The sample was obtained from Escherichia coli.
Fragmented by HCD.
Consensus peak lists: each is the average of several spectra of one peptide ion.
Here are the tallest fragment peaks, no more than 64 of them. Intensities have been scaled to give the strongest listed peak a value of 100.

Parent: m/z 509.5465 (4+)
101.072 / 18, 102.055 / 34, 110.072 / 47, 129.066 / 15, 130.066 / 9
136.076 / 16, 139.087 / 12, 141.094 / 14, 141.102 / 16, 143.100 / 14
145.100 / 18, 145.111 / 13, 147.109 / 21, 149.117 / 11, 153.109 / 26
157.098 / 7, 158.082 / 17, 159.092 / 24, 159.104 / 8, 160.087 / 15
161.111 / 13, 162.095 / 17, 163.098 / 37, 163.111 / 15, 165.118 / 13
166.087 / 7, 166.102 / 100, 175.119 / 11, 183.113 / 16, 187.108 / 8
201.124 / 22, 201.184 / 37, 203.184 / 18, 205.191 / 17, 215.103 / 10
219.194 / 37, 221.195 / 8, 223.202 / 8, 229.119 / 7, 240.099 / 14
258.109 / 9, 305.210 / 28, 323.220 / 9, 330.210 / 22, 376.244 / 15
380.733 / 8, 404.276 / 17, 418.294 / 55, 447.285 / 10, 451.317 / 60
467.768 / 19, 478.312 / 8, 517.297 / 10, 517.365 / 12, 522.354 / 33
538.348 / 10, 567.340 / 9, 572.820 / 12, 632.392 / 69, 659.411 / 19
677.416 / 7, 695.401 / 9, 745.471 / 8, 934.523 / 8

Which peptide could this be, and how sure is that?
[iTRAQ8plex]-LVDIEQVSSTHAK[iTRAQ8plex] - near certain, 99%

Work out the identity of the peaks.
101.072	immonium Q
102.055	immonium E
110.072	immonium H
305.210	whole tag
330.210	y3++
380.733	y4++
418.294	b1
451.317	y1
467.768	y6++
517.297	y7++
517.365	b2
522.354	y2
572.820	y8-NH3++
632.392	b3
659.411	y3
745.471	b4
934.523	y6

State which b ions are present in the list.
b1, b2, b3 and b4.